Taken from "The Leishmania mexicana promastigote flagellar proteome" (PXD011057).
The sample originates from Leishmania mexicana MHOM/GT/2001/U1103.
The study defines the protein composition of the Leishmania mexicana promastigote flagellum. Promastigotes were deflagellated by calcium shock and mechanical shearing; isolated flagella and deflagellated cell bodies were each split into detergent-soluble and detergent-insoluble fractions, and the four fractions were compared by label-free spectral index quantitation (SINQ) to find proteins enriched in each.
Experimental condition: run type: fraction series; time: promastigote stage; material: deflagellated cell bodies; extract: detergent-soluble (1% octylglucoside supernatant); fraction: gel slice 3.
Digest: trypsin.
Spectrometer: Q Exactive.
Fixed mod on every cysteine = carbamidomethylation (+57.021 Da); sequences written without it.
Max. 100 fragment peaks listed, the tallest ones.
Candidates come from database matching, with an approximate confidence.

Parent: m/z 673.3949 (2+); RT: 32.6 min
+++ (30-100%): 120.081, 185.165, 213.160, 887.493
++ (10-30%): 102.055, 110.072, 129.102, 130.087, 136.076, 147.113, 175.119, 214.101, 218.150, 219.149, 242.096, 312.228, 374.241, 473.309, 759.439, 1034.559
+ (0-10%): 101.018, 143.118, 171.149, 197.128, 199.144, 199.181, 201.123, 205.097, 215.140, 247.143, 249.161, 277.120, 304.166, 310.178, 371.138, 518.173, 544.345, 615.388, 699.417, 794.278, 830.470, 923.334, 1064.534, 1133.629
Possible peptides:
1. IVVFGAGSAAVGVAK: 0.99
Theoretical neutral mass: 1344.7765 Da; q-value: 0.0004; Source protein: Malic enzyme (LMXM_24_0761, E9AWR7); Protein positions: 300-314; Species: Leishmania mexicana; Stretches of unproven order: I1-V2, G7-S8, G12-V13
Interpreted peaks:
120.081 F immonium
129.102 y1-H2O
130.087 y1-NH3
147.113 y1
171.149 internal VV-CO
185.165 a2
199.144 internal VV
201.123 y2-NH3
205.097 internal FG
213.160 b2
218.150 y2
219.149 internal VF-CO
247.143 internal VF
304.166 internal VFG
312.228 b3
374.241 y4
473.309 y5
544.345 y6
615.388 y7
759.439 y9
830.470 y10
887.493 y11
1034.559 y12
1133.629 y13